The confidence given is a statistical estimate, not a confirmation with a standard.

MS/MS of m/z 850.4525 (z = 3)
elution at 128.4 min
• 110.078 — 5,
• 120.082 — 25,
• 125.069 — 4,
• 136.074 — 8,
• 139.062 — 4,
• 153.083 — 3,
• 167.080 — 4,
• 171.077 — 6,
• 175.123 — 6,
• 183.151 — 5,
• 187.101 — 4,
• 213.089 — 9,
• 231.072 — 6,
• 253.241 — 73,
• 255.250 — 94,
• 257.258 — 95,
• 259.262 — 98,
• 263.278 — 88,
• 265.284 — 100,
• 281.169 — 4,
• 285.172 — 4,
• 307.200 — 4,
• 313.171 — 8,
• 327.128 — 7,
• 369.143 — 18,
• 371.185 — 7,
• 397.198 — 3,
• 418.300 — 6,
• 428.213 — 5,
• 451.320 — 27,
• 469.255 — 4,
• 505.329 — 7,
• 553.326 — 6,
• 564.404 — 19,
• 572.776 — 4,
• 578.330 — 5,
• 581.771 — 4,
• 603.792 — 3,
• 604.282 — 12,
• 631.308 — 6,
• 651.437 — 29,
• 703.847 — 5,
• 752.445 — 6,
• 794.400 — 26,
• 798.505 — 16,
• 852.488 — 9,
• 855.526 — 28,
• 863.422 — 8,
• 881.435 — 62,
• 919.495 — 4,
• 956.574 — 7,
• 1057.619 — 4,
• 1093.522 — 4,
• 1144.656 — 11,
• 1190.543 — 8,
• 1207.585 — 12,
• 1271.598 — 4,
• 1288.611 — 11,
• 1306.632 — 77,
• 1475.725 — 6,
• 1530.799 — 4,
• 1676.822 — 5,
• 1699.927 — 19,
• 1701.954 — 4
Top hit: [TMTpro]-LC[Carbamidomethyl]SESPDNVVSTTGFSIK[TMTpro] - 99%
Monoisotopic mass: 2548.3340 Da; Error: +0.7 ppm; Bond coverage: 14 of 17; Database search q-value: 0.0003; Measured neutral mass: 2548.336 Da
Annotation:
b9: 1306.632
b5: 881.435
y3: 651.437
y5: 855.526
y1: 451.320
b4: 794.400
Imm-F: 120.082
y2: 564.404
y4: 798.505
b9-H2O: 1288.611
y8: 1144.656
b5-H2O: 863.422
b8-NH3: 1190.543
internal PDN: 327.128
y6: 956.574
b1: 418.300
b2: 578.330
internal DNVV: 428.213
b13-H2O: 1676.822
b7: 1093.522
y7: 1057.619

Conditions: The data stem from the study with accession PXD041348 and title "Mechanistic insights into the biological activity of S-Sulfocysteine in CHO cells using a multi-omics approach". The sample was prepared from Cricetulus griseus. Sample conditions: run type: fraction series; strain: CHO-K1 GS; material: cells; extract: tryptic peptides, high pH reversed-phase fraction; fraction: fraction 3. The proteins underwent trypsin digestion. Acquisition instrument: timsTOF Pro.